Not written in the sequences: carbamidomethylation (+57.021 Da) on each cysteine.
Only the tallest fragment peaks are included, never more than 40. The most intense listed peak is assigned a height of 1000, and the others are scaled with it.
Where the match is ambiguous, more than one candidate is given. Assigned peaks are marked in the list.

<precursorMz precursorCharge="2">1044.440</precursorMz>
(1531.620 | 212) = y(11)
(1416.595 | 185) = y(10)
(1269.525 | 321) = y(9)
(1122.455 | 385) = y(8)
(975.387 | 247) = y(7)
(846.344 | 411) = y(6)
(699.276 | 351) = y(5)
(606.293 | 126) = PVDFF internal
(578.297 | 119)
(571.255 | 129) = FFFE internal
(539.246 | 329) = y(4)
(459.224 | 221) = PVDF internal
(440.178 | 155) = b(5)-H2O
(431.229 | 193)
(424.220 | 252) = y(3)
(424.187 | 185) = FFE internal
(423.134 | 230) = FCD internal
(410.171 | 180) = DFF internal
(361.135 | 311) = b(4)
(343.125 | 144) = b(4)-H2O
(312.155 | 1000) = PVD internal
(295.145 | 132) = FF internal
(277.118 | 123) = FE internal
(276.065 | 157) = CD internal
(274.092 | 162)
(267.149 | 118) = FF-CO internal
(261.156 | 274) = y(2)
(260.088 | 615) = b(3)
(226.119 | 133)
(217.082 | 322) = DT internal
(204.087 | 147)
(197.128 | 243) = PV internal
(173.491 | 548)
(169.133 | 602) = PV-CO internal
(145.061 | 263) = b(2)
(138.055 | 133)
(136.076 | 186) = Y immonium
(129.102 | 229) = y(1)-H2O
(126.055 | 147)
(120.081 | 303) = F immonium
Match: SGDTPVDFFFEFCDYNK, firm
Theoretical neutral mass: 2086.8619 Da
Intensity explained: 85%
Bonds covered: 13 of 16
Protein match: Fascin (FSCN1, Q16658)
Position in protein: 444-460
Measured neutral mass: 2086.865 Da
Peptide ends: one end was not made by the enzyme
Stretches of unproven order: S1-G2, P5-V6, N16-K17

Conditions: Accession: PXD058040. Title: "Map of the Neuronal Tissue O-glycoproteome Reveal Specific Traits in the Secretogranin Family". The sample is from Homo sapiens. Sample details: strain: SH-SY5Y; material: conditioned culture medium (secretome); genotype: wild type; medium: serum-free RPMI. The digesting enzyme was trypsin. Recorded with HCD fragmentation (instrument: Orbitrap Fusion).